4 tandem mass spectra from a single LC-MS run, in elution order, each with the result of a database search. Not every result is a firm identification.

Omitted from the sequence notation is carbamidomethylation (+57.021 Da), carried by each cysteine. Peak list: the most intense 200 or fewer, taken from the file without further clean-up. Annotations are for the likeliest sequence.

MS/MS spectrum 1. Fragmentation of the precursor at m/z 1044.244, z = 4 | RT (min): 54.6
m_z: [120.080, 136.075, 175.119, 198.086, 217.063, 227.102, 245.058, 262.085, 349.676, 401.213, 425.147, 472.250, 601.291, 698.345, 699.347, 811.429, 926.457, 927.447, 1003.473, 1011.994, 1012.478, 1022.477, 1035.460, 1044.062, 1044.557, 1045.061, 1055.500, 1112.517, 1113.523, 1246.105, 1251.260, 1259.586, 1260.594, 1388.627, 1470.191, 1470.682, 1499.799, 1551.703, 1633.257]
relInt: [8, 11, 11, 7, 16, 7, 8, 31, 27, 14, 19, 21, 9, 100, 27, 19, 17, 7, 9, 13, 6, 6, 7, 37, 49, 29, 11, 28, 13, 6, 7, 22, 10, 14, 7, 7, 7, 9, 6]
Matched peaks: 120.080 = Imm-F | 136.075 = Imm-Y | 175.119 = y1 | 198.086 = b2-64 | 227.102 = int(PE) | 245.058 = b2-17 | 262.085 = b2 | 349.676 = y6^2+ | 401.213 = y3 | 425.147 = b3 | 472.250 = y4 | 601.291 = y5 | 698.345 = y6 | 699.347 = y6 isotope | 811.429 = y7 | 926.457 = y8 | 1055.500 = y9 | 1112.517 = y10 | 1113.523 = y10 isotope | 1259.586 = y11 | 1260.594 = y11 isotope | 1388.627 = y12 | 1551.703 = y13
Peptide candidates:
1. M(ox)NYSDAIVWLKEHDVKKEDGTFYEFGEDIPEAPER | highly likely

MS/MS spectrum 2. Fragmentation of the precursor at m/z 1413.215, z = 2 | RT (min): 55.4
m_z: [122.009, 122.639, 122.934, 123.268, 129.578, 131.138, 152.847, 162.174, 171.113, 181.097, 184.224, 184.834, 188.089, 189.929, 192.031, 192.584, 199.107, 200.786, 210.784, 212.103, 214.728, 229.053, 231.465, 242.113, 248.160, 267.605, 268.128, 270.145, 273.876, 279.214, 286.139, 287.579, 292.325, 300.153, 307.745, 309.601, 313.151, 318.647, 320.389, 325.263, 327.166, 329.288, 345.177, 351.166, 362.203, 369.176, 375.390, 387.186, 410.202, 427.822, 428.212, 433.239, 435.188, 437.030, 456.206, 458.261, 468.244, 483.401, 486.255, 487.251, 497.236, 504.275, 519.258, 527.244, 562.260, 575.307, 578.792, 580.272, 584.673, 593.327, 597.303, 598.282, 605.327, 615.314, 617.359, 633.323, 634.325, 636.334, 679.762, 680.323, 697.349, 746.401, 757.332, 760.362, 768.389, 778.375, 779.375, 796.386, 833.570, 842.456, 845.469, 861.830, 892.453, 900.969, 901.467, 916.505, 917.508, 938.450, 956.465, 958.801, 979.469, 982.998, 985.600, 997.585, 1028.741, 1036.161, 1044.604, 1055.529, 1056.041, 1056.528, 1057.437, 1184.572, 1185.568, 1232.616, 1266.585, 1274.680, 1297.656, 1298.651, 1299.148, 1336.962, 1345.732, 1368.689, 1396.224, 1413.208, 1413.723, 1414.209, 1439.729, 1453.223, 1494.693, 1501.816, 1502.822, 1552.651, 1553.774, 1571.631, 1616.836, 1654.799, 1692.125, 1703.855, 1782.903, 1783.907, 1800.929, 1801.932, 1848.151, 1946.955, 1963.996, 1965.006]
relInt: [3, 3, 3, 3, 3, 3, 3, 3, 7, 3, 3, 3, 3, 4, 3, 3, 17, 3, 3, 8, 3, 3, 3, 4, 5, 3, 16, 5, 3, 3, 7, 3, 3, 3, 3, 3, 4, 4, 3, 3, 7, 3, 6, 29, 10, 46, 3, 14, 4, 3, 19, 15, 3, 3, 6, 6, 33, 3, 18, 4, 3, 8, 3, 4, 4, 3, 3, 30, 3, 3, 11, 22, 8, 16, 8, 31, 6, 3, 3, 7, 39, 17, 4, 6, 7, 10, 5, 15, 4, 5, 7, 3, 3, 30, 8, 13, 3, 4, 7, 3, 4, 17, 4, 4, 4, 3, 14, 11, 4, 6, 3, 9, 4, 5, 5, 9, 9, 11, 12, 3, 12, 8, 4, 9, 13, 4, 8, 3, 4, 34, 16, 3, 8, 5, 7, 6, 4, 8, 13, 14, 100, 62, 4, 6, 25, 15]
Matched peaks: 171.113 = int(VA) | 181.097 = int(PT-18) | 199.107 = int(PT) | 212.103 = b2-18 | 248.160 = y2 | 268.128 = int(PTS-18) | 286.139 = int(PTS) | 300.153 = int(AVE) | 327.166 = b3 | 345.177 = y3-17 | 362.203 = y3 | 387.186 = int(PTST) | 410.202 = b4-18 | 428.212 = b4 | 433.239 = y4 | 456.206 = int(PSDGV) | 486.255 = int(PTSTV) | 487.251 = y5-17 | 497.236 = b5-18 | 504.275 = y5 | 527.244 = int(PSDGVA) | 598.282 = b6-18 | 617.359 = y6 | 633.323 = int(PTSTVF) | 634.325 = int(PTSTVF) isotope | 697.349 = b7-18 | 746.401 = y7 | 845.469 = y8 | 892.453 = y18-17^2+ | 900.969 = y18^2+ | 901.467 = y18^2+ isotope | 916.505 = y9 | 917.508 = y9 isotope | 1044.604 = y10 | 1232.616 = b24^2+ | 1274.680 = y12 | 1298.651 = y25^2+ | 1299.148 = y25^2+ isotope | 1345.732 = y13 | 1413.208 = p^2+ | 1501.816 = y15 | 1502.822 = y15 isotope | 1616.836 = y16 | 1703.855 = y17 | 1782.903 = y18-18 | 1783.907 = y18-18 isotope | 1800.929 = y18 | 1801.932 = y18 isotope | 1946.955 = y19-17 | 1963.996 = y19 | 1965.006 = y19 isotope
Peptide candidates:
1. (carb)-SVPTSTVFYPSDGVATEKAVELAANTK | almost certain

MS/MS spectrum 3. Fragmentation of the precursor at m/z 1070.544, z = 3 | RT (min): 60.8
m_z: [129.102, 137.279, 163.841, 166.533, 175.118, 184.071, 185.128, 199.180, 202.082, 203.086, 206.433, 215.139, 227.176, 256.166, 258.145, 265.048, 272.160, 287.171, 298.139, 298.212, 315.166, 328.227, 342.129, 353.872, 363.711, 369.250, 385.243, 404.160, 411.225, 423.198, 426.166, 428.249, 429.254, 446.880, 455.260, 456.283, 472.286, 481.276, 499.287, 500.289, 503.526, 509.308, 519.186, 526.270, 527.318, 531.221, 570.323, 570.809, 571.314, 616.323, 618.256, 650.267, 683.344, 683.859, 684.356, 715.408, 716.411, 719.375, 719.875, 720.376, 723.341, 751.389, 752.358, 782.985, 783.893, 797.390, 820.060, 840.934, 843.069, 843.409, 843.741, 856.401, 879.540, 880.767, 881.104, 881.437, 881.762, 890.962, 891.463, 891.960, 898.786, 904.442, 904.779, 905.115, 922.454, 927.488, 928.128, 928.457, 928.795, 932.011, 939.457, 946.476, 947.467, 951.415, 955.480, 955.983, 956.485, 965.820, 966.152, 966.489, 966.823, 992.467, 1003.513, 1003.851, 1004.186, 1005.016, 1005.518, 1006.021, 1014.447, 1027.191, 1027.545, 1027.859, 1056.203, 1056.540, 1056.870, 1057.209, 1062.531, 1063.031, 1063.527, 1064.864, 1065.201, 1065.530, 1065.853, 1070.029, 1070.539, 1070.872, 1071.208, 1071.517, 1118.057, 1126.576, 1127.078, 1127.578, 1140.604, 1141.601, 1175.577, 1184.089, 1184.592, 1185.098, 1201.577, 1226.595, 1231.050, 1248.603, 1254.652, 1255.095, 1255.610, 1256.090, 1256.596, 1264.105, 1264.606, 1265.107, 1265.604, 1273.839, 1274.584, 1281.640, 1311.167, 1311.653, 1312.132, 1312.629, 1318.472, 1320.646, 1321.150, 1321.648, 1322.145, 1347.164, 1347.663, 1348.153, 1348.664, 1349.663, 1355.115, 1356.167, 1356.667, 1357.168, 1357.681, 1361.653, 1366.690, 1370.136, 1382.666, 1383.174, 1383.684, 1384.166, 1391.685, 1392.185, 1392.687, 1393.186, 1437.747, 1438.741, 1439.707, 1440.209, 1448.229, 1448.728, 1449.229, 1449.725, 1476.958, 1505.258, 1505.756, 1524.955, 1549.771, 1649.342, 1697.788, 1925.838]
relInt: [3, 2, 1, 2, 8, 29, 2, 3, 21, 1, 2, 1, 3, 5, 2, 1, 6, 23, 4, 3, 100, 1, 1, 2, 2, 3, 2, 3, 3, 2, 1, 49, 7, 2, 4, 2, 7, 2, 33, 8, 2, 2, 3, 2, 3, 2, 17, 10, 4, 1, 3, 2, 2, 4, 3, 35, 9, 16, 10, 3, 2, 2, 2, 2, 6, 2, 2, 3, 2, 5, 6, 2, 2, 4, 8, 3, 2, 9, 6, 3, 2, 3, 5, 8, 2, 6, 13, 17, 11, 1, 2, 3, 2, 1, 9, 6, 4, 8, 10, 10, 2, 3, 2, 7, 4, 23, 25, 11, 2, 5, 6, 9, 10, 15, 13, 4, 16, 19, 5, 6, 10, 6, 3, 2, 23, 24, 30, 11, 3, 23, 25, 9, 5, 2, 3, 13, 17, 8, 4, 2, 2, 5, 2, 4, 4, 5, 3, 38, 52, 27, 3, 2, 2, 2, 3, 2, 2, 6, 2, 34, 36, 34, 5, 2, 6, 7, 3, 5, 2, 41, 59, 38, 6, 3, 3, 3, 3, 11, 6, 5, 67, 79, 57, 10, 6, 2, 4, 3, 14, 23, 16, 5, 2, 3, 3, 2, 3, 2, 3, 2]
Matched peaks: 175.118 = y1 | 184.071 = b2-18 | 185.128 = int(AL) | 199.180 = int(LI-28) | 202.082 = b2 | 203.086 = b2 isotope | 215.139 = int(TL) | 227.176 = int(LI) | 256.166 = int(IAA) | 287.171 = a3 | 298.139 = int(EAP) | 298.212 = int(ALI) | 315.166 = b3 | 369.250 = int(ALIA) | 404.160 = int(CDK) | 411.225 = int(LEAP) | 428.249 = b4 | 429.254 = b4 isotope | 455.260 = y4-17 | 472.286 = y4 | 481.276 = b5-18 | 499.287 = b5 | 500.289 = b5 isotope | 519.186 = int(CDKD) | 570.323 = b6 | 570.809 = y11^2+ | 571.314 = y11^2+ isotope | 683.859 = y13^2+ | 684.356 = y13^2+ isotope | 715.408 = y7 | 716.411 = y7 isotope | 719.375 = y14^2+ | 719.875 = y14^2+ isotope | 720.376 = y14^2+ 2nd isotope | 783.893 = y15^2+ | 890.962 = y17^2+ | 891.463 = y17^2+ isotope | 891.960 = y17^2+ 2nd isotope | 922.454 = b17^2+ | 927.488 = y9 | 946.476 = y18-18^2+ | 955.480 = y18^2+ | 955.983 = y18^2+ isotope | 956.485 = y18^2+ 2nd isotope | 965.820 = y27^3+ | 966.152 = y27^3+ isotope | 966.489 = y27^3+ 2nd isotope | 966.823 = y27^3+ 3rd isotope | 1003.513 = y28^3+ | 1003.851 = y28^3+ isotope | 1004.186 = y28^3+ 2nd isotope | 1005.016 = y19^2+ | 1005.518 = y19^2+ isotope | 1006.021 = y19^2+ 2nd isotope | 1027.191 = y29^3+ | 1062.531 = y20^2+ | 1063.031 = y20^2+ isotope | 1063.527 = y20^2+ 2nd isotope | 1064.864 = p-17^3+ | 1065.201 = p-17^3+ isotope | 1065.530 = p-17^3+ 2nd isotope | 1070.539 = p^3+ | 1070.872 = p^3+ isotope | 1071.208 = p^3+ 2nd isotope | 1118.057 = y21-17^2+ | 1126.576 = y21^2+ | 1127.078 = y21^2+ isotope | 1127.578 = y21^2+ 2nd isotope | 1140.604 = y11 | 1141.601 = y11 isotope | 1175.577 = y22-17^2+ | 1184.089 = y22^2+ | 1184.592 = y22^2+ isotope | 1185.098 = y22^2+ 2nd isotope | 1201.577 = b11 | 1255.095 = y23-18^2+ | 1264.105 = y23^2+ | 1264.606 = y23^2+ isotope | 1265.107 = y23^2+ 2nd isotope | 1265.604 = y23^2+ 3rd isotope | 1312.132 = y24-17^2+ | 1312.629 = y24-17^2+ isotope | 1320.646 = y24^2+ | 1321.150 = y24^2+ isotope | 1321.648 = y24^2+ 2nd isotope | 1322.145 = y24^2+ 3rd isotope | 1347.164 = y25-18^2+ | 1347.663 = y25-17^2+ | 1356.167 = y25^2+ | 1356.667 = y25^2+ isotope | 1357.168 = y25^2+ 2nd isotope | 1357.681 = y25^2+ 3rd isotope | 1383.174 = y26-17^2+ | 1383.684 = y26-17^2+ isotope | 1391.685 = y26^2+ | 1392.185 = y26^2+ isotope | 1392.687 = y26^2+ 2nd isotope | 1393.186 = y26^2+ 3rd isotope | 1437.747 = y14 | 1438.741 = y14 isotope | 1439.707 = y27-17^2+ | 1440.209 = y27-17^2+ isotope | 1448.229 = y27^2+ | 1448.728 = y27^2+ isotope | 1449.229 = y27^2+ 2nd isotope | 1449.725 = y27^2+ 3rd isotope | 1549.771 = y15-17
Peptide candidates:
1. (carb)-SALIAALCDKDVETLEAPEGRPDSGVPSLR | almost certain

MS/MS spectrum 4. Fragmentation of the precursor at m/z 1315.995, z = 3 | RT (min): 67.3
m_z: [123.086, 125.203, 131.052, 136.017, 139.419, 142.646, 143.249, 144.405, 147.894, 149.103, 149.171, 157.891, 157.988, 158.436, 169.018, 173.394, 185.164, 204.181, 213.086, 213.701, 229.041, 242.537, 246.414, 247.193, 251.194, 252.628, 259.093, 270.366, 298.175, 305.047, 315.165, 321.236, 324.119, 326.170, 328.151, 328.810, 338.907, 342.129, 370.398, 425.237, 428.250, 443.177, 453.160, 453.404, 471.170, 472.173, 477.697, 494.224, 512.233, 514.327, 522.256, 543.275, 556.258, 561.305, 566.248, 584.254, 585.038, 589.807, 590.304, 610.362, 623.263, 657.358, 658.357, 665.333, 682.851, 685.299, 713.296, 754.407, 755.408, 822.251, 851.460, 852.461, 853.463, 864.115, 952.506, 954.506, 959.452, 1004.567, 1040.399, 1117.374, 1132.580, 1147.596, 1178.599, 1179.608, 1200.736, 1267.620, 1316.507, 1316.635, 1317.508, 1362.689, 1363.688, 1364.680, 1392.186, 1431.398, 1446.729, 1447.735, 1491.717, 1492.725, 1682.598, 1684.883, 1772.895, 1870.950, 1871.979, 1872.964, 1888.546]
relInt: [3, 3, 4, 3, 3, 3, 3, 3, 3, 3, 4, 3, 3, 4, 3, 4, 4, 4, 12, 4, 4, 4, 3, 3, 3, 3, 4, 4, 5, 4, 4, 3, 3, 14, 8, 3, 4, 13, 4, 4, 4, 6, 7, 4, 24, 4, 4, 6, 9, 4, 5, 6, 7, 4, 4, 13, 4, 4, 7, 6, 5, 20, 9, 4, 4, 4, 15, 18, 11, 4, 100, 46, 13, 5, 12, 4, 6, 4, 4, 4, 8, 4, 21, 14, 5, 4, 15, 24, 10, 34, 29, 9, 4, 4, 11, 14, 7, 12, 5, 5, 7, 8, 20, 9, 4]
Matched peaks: 213.086 = int(N(deam)P) | 259.093 = int(EE) | 315.165 = b3 | 324.119 = int(PDE-18) | 326.170 = int(LN(deam)P) | 328.151 = int(PET) | 342.129 = int(PDE) | 425.237 = int(PDLV) | 428.250 = b4 | 471.170 = int(PDEE) | 472.173 = int(PDEE) isotope | 512.233 = int(PSPET) | 522.256 = int(PETPP) | 543.275 = b5 | 584.254 = int(PDEEI) | 589.807 = y12^2+ | 657.358 = y7 | 658.357 = y7 isotope | 713.296 = int(PDEEIE) | 754.407 = y8 | 755.408 = y8 isotope | 851.460 = y9 | 852.461 = y9 isotope | 853.463 = y9 2nd isotope | 952.506 = y10 | 1132.580 = b10 | 1178.599 = y12 | 1179.608 = y12 isotope | 1362.689 = y14 | 1363.688 = y14 isotope | 1364.680 = y14 2nd isotope | 1447.735 = b13 | 1491.717 = y15 | 1772.895 = b16 | 1871.979 = b17
Peptide candidates:
1. GKEIDLESIFSLN(deam)PDLVPDEEIEPSPETPPPPASSAK | more likely than not
2. GKEIDLESIFSLNPDLVPDEEIEPSPETPPPPASSAK via the M+1 peak | less likely
Deamidation and a 13C precursor both add about 1 Da.

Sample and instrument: The sample analysed here came from Homo sapiens. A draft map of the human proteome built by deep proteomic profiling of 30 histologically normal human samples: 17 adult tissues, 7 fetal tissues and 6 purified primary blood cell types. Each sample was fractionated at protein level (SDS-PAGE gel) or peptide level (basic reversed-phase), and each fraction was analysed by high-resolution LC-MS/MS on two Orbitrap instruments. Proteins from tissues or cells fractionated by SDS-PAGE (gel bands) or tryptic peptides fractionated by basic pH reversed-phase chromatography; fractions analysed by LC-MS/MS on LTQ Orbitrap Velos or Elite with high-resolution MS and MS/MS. Recorded for this sample: clinical group: histologically normal; time: fetal; material: testis; extract: basic reversed-phase peptide fractionation; method: basic reversed-phase fractionation, LTQ Orbitrap Elite; fraction: 07. The sample was digested using trypsin. Precursor fragmentation: HCD.